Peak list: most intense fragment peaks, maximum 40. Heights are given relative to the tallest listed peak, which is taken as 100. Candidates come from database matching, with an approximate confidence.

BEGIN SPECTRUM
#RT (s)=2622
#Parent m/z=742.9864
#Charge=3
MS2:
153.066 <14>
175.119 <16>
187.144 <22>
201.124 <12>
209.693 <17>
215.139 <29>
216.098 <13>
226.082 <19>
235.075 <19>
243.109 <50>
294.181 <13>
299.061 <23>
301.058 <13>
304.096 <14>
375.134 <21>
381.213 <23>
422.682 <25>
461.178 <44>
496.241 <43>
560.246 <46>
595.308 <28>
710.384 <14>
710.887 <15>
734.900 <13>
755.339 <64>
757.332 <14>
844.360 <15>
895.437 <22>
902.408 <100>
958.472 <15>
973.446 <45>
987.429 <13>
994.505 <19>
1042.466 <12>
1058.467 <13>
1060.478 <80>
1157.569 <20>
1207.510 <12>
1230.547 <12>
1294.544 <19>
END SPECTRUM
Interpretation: NQW(diox)VSQSASM(ox)SAFC(cam)VDSFK (90%)
Modified residues: dioxidation on W3, oxidation on M10 and carbamidomethylation on C14
Chemical formula: C94H139N25O34S2
Monoisotopic mass: 2225.9358 Da
Bond coverage: 13 of 18
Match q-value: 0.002
Measured neutral mass: 2225.937 Da
Fragment annotation: y2 294.181 | y3 381.213 | y4 496.241 | y5 595.308 | y6 755.339 | y7 902.408 | y8 973.446 | y9 1060.478 | y10 1207.510 | y11 1294.544 | b2 243.109 | b3 461.178 | b4 560.246 | y9-H2O 1042.466 | y11-CH4SO 1230.547 | b2-NH3 226.082 | b6-H2O 757.332 | b7-H2O 844.360 | internal SQ 216.098 | internal SM(ox) 235.075 | internal C(cam)VD 375.134

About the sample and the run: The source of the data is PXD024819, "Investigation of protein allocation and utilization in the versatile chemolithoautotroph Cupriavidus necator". Sample species: Cupriavidus necator H16. Conditions of this sample: strain: H16 (DSM 428); genome: GCA_000009285.2; material: whole cells; setting: chemostat steady state; medium: minimal medium, ammonium limitation (fructose carbon source); dilution rate: 0.25 per hour. Digestion was done with trypsin. Spectra were recorded on Q Exactive HF using HCD fragmentation.